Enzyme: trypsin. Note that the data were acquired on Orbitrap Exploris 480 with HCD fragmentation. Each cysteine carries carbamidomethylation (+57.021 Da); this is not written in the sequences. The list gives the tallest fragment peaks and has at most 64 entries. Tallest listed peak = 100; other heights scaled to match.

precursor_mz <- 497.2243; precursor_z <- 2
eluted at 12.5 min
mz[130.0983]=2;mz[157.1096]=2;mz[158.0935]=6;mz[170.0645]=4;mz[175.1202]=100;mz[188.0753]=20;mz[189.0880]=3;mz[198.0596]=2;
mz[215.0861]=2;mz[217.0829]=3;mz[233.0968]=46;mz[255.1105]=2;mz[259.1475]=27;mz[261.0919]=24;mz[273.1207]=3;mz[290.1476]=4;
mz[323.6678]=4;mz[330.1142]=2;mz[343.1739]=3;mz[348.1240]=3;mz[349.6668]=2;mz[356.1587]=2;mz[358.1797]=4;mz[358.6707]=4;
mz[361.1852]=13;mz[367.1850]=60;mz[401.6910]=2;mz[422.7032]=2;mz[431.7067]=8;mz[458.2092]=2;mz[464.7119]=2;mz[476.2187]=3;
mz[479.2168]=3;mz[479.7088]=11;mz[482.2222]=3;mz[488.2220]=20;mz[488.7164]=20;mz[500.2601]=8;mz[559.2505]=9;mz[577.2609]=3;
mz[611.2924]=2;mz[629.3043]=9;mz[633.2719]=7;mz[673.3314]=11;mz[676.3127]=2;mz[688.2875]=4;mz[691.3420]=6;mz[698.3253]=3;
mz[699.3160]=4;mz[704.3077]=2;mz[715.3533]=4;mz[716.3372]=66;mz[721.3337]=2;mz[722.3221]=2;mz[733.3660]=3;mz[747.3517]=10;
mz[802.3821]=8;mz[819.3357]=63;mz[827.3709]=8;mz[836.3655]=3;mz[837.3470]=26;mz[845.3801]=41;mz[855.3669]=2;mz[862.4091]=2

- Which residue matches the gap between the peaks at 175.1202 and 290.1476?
  The residue mass of aspartate (D) is 115.0269, which matches the gap of 115.0274.

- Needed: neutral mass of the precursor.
  Mass (neutral) 992.434 Da, computed as (m/z − 1.00728) × 2.

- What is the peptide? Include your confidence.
  MESERADR
ID confidence: confident

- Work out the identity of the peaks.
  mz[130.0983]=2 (?);mz[157.1096]=2 (y1-H2O);mz[158.0935]=6 (y1-NH3);mz[170.0645]=4 (?);mz[175.1202]=100 (y1);mz[188.0753]=20 (?);mz[189.0880]=3 (int. ES-CO);mz[198.0596]=2 (?);
mz[215.0861]=2 (?);mz[217.0829]=3 (int. ES);mz[233.0968]=46 (a2);mz[255.1105]=2 (?);mz[259.1475]=27 (y4(2+));mz[261.0919]=24 (b2);mz[273.1207]=3 (y2-NH3);mz[290.1476]=4 (y2);
mz[323.6678]=4 (y5(2+));mz[330.1142]=2 (b3-H2O);mz[343.1739]=3 (y3-H2O);mz[348.1240]=3 (b3);mz[349.6668]=2 (?);mz[356.1587]=2 (?);mz[358.1797]=4 (y6-H2O(2+));mz[358.6707]=4 (y6-NH3(2+));
mz[361.1852]=13 (y3);mz[367.1850]=60 (y6(2+));mz[401.6910]=2 (?);mz[422.7032]=2 (y7-H2O(2+));mz[431.7067]=8 (y7(2+));mz[458.2092]=2 (?);mz[464.7119]=2 (?);mz[476.2187]=3 (?);
mz[479.2168]=3 (?);mz[479.7088]=11 (?);mz[482.2222]=3 (?);mz[488.2220]=20 (p-H2O(2+));mz[488.7164]=20 (p-NH3(2+));mz[500.2601]=8 (y4-NH3);mz[559.2505]=9 (?);mz[577.2609]=3 (?);
mz[611.2924]=2 (?);mz[629.3043]=9 (y5-NH3);mz[633.2719]=7 (b5);mz[673.3314]=11 (?);mz[676.3127]=2 (a6);mz[688.2875]=4 (?);mz[691.3420]=6 (?);mz[698.3253]=3 (?);
mz[699.3160]=4 (?);mz[704.3077]=2 (b6);mz[715.3533]=4 (y6-H2O);mz[716.3372]=66 (y6-NH3);mz[721.3337]=2 (?);mz[722.3221]=2 (?);mz[733.3660]=3 (y6);mz[747.3517]=10 (?);
mz[802.3821]=8 (?);mz[819.3357]=63 (b7);mz[827.3709]=8 (?);mz[836.3655]=3 (?);mz[837.3470]=26 (?);mz[845.3801]=41 (y7-NH3);mz[855.3669]=2 (?);mz[862.4091]=2 (y7)

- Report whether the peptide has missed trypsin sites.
  1 missed: after R5.

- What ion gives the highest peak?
  Ion: y1. m/z: 175.1202. Corresponds to the last residue (R), charge 1+.

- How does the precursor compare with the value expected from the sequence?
  Referenced to the computed m/z of 497.2245, the error is -0.5 ppm.

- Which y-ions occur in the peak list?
  y1, y2, y3, y4, y5, y6 and y7.